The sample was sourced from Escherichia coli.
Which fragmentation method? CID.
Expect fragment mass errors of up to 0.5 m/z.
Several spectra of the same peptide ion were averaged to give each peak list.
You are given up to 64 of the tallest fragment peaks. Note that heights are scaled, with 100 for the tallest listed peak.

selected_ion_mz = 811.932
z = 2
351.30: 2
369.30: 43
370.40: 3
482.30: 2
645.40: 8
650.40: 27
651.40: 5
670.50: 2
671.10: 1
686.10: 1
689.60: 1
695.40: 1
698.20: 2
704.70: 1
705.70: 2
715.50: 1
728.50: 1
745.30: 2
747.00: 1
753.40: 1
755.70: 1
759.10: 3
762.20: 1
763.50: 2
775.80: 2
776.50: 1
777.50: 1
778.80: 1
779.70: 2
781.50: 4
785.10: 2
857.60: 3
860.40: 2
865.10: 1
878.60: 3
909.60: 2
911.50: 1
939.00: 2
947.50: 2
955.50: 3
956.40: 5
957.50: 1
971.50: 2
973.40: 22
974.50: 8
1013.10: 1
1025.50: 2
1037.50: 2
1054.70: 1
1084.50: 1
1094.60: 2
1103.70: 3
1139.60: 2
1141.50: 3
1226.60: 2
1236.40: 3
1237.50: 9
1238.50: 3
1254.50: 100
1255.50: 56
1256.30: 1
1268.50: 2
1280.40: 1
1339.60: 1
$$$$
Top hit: ALVAENM(ox)DLPAIPPR
Certainty: very high, 99%
Molecular formula: C71H119N19O22S | Bonds covered: 6 of 14 | Source protein: Dipeptidyl carboxypeptidase (dcp, P24171) | Residues: 580-594 | Order not fixed by the main ion series: A1-N6, P10-A11, P13-R15
Peak assignments:
369.30 → y3
650.40 → y6
763.50 → y7
878.60 → y8
1025.50 → y9
973.40 → b9
1141.50 → b11
1254.50 → b12
351.30 → y3-H2O
955.50 → b9-H2O
956.40 → b9-NH3
1237.50 → b12-NH3
370.40 → y3 iso1
651.40 → y6 iso1
957.50 → b9-NH3 iso1
974.50 → b9 iso1
1238.50 → b12-NH3 iso1
1255.50 → b12 iso1